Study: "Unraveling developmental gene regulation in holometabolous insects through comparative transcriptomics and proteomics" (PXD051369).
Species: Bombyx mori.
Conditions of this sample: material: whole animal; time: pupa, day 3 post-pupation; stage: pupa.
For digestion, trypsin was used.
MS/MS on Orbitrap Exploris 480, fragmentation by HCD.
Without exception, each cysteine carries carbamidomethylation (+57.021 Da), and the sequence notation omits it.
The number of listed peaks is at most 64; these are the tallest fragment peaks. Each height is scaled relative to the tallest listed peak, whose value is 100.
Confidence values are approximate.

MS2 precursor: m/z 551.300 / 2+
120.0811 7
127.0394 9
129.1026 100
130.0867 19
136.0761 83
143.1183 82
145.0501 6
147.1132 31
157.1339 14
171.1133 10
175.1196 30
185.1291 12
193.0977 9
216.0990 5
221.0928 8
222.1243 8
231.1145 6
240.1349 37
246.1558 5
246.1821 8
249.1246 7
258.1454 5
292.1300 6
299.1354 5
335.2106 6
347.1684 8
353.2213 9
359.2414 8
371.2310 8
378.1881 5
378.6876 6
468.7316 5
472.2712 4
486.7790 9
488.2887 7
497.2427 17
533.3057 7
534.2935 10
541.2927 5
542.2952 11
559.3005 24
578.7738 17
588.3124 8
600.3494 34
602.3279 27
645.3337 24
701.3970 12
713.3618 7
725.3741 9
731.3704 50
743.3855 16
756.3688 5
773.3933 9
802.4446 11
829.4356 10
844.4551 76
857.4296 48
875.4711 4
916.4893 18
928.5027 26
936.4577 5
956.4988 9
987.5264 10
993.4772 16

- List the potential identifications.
  EKLENELAR
Match confidence: 99%

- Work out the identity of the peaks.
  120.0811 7 unassigned
127.0394 9 unassigned
129.1026 100 unassigned
130.0867 19 unassigned
136.0761 83 unassigned
143.1183 82 unassigned
145.0501 6 unassigned
147.1132 31 unassigned
157.1339 14 unassigned
171.1133 10 unassigned
175.1196 30 y1
185.1291 12 unassigned
193.0977 9 unassigned
216.0990 5 unassigned
221.0928 8 unassigned
222.1243 8 unassigned
231.1145 6 unassigned
240.1349 37 b2-H2O
246.1558 5 y2
246.1821 8 unassigned
249.1246 7 unassigned
258.1454 5 b2
292.1300 6 unassigned
299.1354 5 unassigned
335.2106 6 unassigned
347.1684 8 unassigned
353.2213 9 b3-H2O
359.2414 8 y3
371.2310 8 b3
378.1881 5 unassigned
378.6876 6 unassigned
468.7316 5 unassigned
472.2712 4 unassigned
486.7790 9 y8++
488.2887 7 y4
497.2427 17 unassigned
533.3057 7 unassigned
534.2935 10 unassigned
541.2927 5 unassigned
542.2952 11 precursor-H2O++
559.3005 24 unassigned
578.7738 17 unassigned
588.3124 8 unassigned
600.3494 34 unassigned
602.3279 27 y5
645.3337 24 unassigned
701.3970 12 unassigned
713.3618 7 y6-H2O
725.3741 9 unassigned
731.3704 50 y6
743.3855 16 unassigned
756.3688 5 unassigned
773.3933 9 unassigned
802.4446 11 unassigned
829.4356 10 unassigned
844.4551 76 y7
857.4296 48 unassigned
875.4711 4 unassigned
916.4893 18 unassigned
928.5027 26 unassigned
936.4577 5 unassigned
956.4988 9 unassigned
987.5264 10 unassigned
993.4772 16 unassigned
Likely co-fragmented peptide: RAPFSPSNVK [z=2] - y1 147.1132, y2 246.1821, b4 472.2712, b5 559.3005, b7 743.3855, b8 857.4296, y8 875.4711, b9 956.4988